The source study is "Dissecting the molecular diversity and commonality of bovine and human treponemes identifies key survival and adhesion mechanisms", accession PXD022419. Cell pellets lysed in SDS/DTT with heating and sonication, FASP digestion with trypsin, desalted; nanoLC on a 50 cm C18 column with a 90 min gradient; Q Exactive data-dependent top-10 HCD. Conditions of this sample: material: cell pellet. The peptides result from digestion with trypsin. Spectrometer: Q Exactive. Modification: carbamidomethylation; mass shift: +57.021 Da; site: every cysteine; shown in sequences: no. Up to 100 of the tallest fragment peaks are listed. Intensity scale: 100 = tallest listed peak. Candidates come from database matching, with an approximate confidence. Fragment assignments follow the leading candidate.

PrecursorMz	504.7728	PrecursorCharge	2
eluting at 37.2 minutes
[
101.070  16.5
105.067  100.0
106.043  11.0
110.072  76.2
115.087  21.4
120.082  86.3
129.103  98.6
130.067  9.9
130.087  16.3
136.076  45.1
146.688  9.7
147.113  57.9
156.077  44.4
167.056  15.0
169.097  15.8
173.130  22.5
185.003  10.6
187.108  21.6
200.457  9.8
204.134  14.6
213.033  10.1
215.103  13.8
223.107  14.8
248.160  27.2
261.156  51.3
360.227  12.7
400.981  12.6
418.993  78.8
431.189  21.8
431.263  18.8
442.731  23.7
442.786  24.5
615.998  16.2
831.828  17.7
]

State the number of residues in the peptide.
10 residues in total.

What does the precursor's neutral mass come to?
1007.531 Da, where the mass equals 2 times (m/z − 1.00728).

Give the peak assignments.
147.113 y1+, 204.134 y2+, 261.156 y3+, 360.227 y4+, 431.263 y5+, 215.103 b2+, 129.103 y1-H2O+, 130.087 y1-NH3+, 187.108 a2+, 136.076 imm Y

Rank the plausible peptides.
{"VDSYLAVGGK": 0.99}

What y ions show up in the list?
y1, y2, y3, y4 and y5.

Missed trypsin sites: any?
Zero.

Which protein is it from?
Ig-like domain-containing protein (HMPREF9195_01375, A0AA87TGB8, Treponema medium), residues 1567 to 1576.